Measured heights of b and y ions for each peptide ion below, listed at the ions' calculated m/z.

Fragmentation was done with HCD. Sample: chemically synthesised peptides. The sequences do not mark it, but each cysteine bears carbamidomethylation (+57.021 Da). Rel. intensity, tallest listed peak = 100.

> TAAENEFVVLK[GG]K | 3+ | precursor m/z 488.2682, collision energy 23
- 147.11(4) "y1"
- 173.09(23) "b2"
- 244.13(3) "b3"
- 251.67(3) "y3++"
- 301.21(18) "y4++"
- 350.74(11) "y5++"
- 373.17(3) "b4"
- 389.25(18) "y2"
- 424.27(5) "y6++"
- 487.21(5) "b5"
- 502.33(56) "y3"
- 545.82(4) "y8++"
- 601.40(100) "y4"
- 610.34(4) "y9++"
- 616.26(47) "b6"
- 645.86(50) "y10++"
- 681.37(6) "y11++"
- 700.47(51) "y5"
- 763.33(40) "b7"
- 847.54(9) "y6"
- 862.39(16) "b8"
- 961.46(3) "b9"
- 976.58(2) "y7"
- 1090.63(2) "y8"

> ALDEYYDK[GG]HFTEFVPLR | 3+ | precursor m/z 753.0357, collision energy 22
- 175.12(3) "y1"
- 185.13(34) "b2"
- 300.16(24) "b3"
- 385.26(22) "y3"
- 429.20(16) "b4"
- 484.32(7) "y4"
- 504.78(2) "y8++"
- 573.31(8) "y9++"
- 592.26(11) "b5"
- 625.28(8) "b9++"
- 631.39(15) "y5"
- 694.38(31) "y10++"
- 698.81(10) "b10++"
- 749.34(11) "b11++"
- 751.89(28) "y11++"
- 755.32(5) "b6"
- 760.44(16) "y6"
- 813.86(9) "b12++"
- 833.42(59) "y12++"
- 861.48(18) "y7"
- 870.35(6) "b7"
- 887.39(4) "b13++"
- 914.95(46) "y13++"
- 936.93(8) "b14++"
- 979.48(26) "y14++"
- 1008.55(7) "y8"
- 1036.99(100) "y15++"
- 1041.99(1) "b16++"
- 1145.61(2) "y9"

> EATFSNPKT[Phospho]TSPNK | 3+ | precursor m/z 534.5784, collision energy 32
- 147.11(50) "y1"
- 201.09(7) "b2"
- 358.21(20) "y3"
- 428.20(13) "y7++"
- 445.24(34) "y4"
- 476.73(77) "y8++"
- 533.75(13) "y9++"
- 546.29(11) "y5"
- 577.27(100) "y10++"
- 650.80(31) "y11++"
- 701.32(14) "y12++"
- 952.45(33) "y8"

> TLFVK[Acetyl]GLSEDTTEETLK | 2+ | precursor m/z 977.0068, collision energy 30
- 147.11(12) "y1"
- 215.14(73) "b2"
- 260.20(3) "y2"
- 361.24(12) "y3"
- 362.21(77) "b3"
- 461.28(16) "b4"
- 490.29(12) "y4"
- 619.33(5) "y5"
- 631.38(6) "b5"
- 720.38(6) "y6"
- 746.87(14) "y13++"
- 821.43(20) "y7"
- 936.45(20) "y8"
- 1065.49(22) "y9"
- 1152.53(61) "y10"
- 1265.61(17) "y11"
- 1322.63(100) "y12"
- 1492.74(32) "y13"
- 1591.81(12) "y14"
- 1592.77(13) "b14"

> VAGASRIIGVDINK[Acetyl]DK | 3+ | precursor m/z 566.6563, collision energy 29
- 147.11(3) "y1"
- 171.11(11) "b2"
- 228.13(2) "b3"
- 262.14(2) "y2"
- 432.25(2) "y3"
- 522.29(1) "y9++"
- 546.29(4) "y4"
- 655.39(3) "b7"
- 659.37(5) "y5"
- 700.40(7) "y12++"
- 735.92(4) "y13++"
- 764.43(100) "y14++"
- 774.40(6) "y6"
- 799.95(63) "y15++"
- 825.49(4) "b9"
- 873.47(1) "y7"
- 930.49(5) "y8"
- 1039.59(1) "b11"
- 1043.57(1) "y9"

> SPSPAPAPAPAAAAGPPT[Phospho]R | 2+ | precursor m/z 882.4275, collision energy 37
- 175.12(39) "y1"
- 185.09(100) "b2"
- 272.12(36) "b3"
- 369.18(23) "b4"
- 440.21(49) "b5"
- 608.30(17) "b7"
- 988.46(29) "y10"
- 1156.55(40) "y12"
- 1324.64(29) "y14"

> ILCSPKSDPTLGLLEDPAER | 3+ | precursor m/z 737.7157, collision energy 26
- 175.12(6) "y1"
- 227.18(17) "b2"
- 304.16(1) "y2"
- 387.21(12) "b3"
- 415.21(10) "y7++"
- 471.75(6) "y8++"
- 472.25(73) "y4"
- 474.24(6) "b4"
- 499.75(1) "b9++"
- 500.26(1) "y9++"
- 550.28(9) "b10++"
- 556.80(5) "y10++"
- 587.28(43) "y5"
- 606.82(7) "b11++"
- 607.32(5) "y11++"
- 635.33(78) "b12++"
- 691.87(24) "b13++"
- 716.32(100) "y6"
- 748.41(6) "b14++"
- 829.41(78) "y7"
- 869.45(6) "y16++"
- 870.45(4) "b16++"
- 901.44(11) "b8"
- 912.97(5) "y17++"
- 942.49(16) "y8"
- 992.99(18) "y18++"
- 999.51(49) "y9"
- 1049.53(2) "y19++"
- 1099.55(19) "b10"
- 1112.59(4) "y10"
- 1212.63(8) "b11"
- 1213.64(6) "y11"
- 1269.65(27) "b12"
- 1382.73(7) "b13"

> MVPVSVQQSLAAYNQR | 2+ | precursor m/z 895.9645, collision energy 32
- 231.12(20) "b2"
- 328.17(8) "b3"
- 417.22(16) "y3"
- 580.28(20) "y4"
- 651.32(39) "y5"
- 722.36(43) "y6"
- 780.91(40) "y14++"
- 835.44(33) "y7"
- 922.47(71) "y8"
- 1050.53(67) "y9"
- 1178.59(100) "y10"
- 1277.66(38) "y11"
- 1364.69(85) "y12"
- 1463.76(12) "y13"
- 1560.81(36) "y14"

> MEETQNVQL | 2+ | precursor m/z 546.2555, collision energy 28
- 132.10(38) "y1"
- 260.16(49) "y2"
- 261.09(28) "b2"
- 359.23(6) "y3"
- 390.13(19) "b3"
- 491.18(18) "b4"
- 619.24(28) "b5"
- 733.28(100) "b6"
- 832.35(41) "b7"
- 960.41(5) "b8"

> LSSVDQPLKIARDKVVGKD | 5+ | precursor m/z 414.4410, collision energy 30
- 134.04(12) "y1"
- 201.12(19) "b2"
- 262.14(15) "y2"
- 319.16(33) "y3"
- 387.22(3) "b4"
- 410.25(4) "y11+++"
- 418.23(21) "y4"
- 447.95(2) "y12+++"
- 480.30(44) "y13+++"
- 494.28(8) "y9++"
- 502.25(2) "b5"
- 522.98(5) "y14+++"
- 550.82(20) "y10++"
- 550.99(2) "b15+++"
- 561.32(36) "y15+++"
- 594.35(24) "y16+++"
- 614.87(26) "y11++"
- 623.36(11) "y17+++"
- 645.39(9) "y6"
- 671.41(17) "y12++"
- 719.94(100) "y13++"
- 760.42(2) "y7"
- 783.97(6) "y14++"
- 841.48(17) "y15++"
- 987.56(2) "y9"
- 1100.64(3) "y10"
- 1228.74(1) "y11"

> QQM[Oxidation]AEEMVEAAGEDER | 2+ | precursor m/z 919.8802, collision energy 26
- 175.12(4) "y1"
- 257.12(16) "b2"
- 304.16(32) "y2"
- 404.16(14) "b3"
- 419.19(7) "y3"
- 548.23(5) "y4"
- 604.24(14) "b5"
- 605.25(66) "y5"
- 676.29(62) "y6"
- 733.28(7) "b6"
- 747.33(58) "y7"
- 876.37(100) "y8"
- 963.39(5) "b8"
- 975.44(66) "y9"
- 1092.43(5) "b9"
- 1106.48(48) "y10"
- 1234.51(7) "b11"
- 1235.52(55) "y11"
- 1364.56(22) "y12"
- 1435.60(17) "y13"
- 1582.64(5) "y14"